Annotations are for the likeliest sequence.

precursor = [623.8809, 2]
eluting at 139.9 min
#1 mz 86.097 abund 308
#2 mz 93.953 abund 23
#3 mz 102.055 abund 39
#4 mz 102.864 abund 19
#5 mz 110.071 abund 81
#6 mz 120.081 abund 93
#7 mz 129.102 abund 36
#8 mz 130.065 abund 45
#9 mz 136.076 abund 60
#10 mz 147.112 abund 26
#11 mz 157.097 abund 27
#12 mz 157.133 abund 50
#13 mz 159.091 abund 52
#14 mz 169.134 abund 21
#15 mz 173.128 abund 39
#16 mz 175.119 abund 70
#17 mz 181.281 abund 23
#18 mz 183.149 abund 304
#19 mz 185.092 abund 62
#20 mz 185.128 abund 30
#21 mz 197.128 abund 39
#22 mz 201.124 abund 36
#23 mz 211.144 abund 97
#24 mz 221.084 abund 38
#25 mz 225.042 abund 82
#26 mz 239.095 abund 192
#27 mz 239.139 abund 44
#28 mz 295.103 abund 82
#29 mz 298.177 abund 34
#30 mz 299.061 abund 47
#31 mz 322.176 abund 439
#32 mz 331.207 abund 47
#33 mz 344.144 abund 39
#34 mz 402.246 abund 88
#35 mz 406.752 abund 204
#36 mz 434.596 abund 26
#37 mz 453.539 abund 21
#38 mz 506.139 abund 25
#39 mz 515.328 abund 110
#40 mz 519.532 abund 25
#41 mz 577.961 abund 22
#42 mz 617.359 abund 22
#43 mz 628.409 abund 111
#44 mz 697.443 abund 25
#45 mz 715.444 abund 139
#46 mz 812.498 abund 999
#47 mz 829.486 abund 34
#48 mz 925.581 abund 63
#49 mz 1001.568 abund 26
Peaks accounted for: 175.12 = y1 +R; 331.21 = y3 +GV; 402.25 = y4 +A; 515.33 = y5 +L; 628.41 = y6 +L; 715.44 = y7 +S; 812.50 = y8 +P; 406.75 = y8++; 925.58 = y9 +L; 322.18 = b3 +(-17.03)-QLP; 197.13 = a2; 129.10 = internal-GV-CO; 157.10 = internal-GV; 157.13 = internal-LA-CO; 173.13 = internal-SL-CO; 183.15 = internal-LP-CO; 185.09 = internal-PS; 185.13 = internal-LA; 201.12 = internal-SL; 211.14 = internal-LP; 298.18 = internal-LPS; 86.10 = immonium L/I
Likeliest peptide: (-17.03)-QLPLPSLLAGVR (0.99)
Calculated monoisotopic mass: 1245.7445 Da | Bonds covered: 8 of 11 | Precursor neutral mass: 1245.747 Da | Residues the ladder does not order: Q1-P3, G10-V11

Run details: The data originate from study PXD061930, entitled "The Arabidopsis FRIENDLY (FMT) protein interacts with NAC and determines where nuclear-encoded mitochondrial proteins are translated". Derived from Arabidopsis thaliana. Conditions of this sample: material: seedlings; time: 8 days growth, 6 h biotin labelling; medium: liquid medium; extract: streptavidin-purified biotinylated proteins, on-bead trypsin digest. The peptides come from proteins digested with trypsin. Instrument | Q Exactive Plus.